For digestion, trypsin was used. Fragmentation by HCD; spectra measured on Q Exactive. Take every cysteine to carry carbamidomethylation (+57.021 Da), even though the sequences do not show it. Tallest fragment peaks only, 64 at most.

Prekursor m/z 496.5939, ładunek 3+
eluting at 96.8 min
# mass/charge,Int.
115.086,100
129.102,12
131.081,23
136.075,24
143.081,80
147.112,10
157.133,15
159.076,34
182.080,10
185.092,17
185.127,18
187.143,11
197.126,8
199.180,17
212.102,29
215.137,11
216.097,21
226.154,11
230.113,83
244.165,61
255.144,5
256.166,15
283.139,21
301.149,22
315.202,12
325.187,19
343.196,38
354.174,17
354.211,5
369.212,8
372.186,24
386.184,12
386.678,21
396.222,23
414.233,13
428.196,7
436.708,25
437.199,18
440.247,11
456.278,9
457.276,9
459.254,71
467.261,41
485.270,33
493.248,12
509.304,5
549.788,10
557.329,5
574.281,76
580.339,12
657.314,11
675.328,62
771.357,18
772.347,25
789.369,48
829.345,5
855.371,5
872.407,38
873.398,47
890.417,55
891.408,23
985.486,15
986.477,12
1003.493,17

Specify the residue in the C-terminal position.
K, that is, lysine.

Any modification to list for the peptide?
Yes. On the peptide: deamidation on N11.

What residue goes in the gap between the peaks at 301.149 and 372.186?
They sit 71.037 apart, and that matches alanine (A) (residue mass 71.037).

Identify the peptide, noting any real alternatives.
AASAALITNTN[+0.9840]SQPK - very high, 99%

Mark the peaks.
a2 at 115.09, b3 at 230.11, b2 at 143.08, y5 at 574.28, y4 at 459.25, y6 at 675.33, y2 at 244.17, y8 at 890.42, y7 at 789.37, y8-NH3 at 873.40, b6-H2O at 467.26, internal SAAL at 343.20, y8-H2O at 872.41, internal AS at 159.08, b6 at 485.27, b3-H2O at 212.10, y8-H2O++ at 436.71, y7-NH3 at 772.35, b5 at 372.19, internal AS-CO at 131.08, b4 at 301.15, b4-H2O at 283.14, internal TN at 216.10, y7-NH3++ at 386.68, internal AL at 185.13, y7-H2O at 771.36, y8-NH3++ at 437.20, y9 at 1003.49, b5-H2O at 354.17, internal AAL at 256.17, y9-H2O at 985.49, internal AL-CO at 157.13, y9-NH3 at 986.48, y1-H2O at 129.10, y9-H2O++ at 493.25, y7-H2O++ at 386.18, b7-H2O at 580.34, internal IT at 215.14, y6-H2O at 657.31, internal IT-CO at 187.14, y2-H2O at 226.15, y1 at 147.11, y10-H2O++ at 549.79, a6 at 457.28, internal IT-H2O at 197.13, y3-H2O at 354.21

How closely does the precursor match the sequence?
The deviation from the calculated m/z of 496.5949 is -1.9 ppm.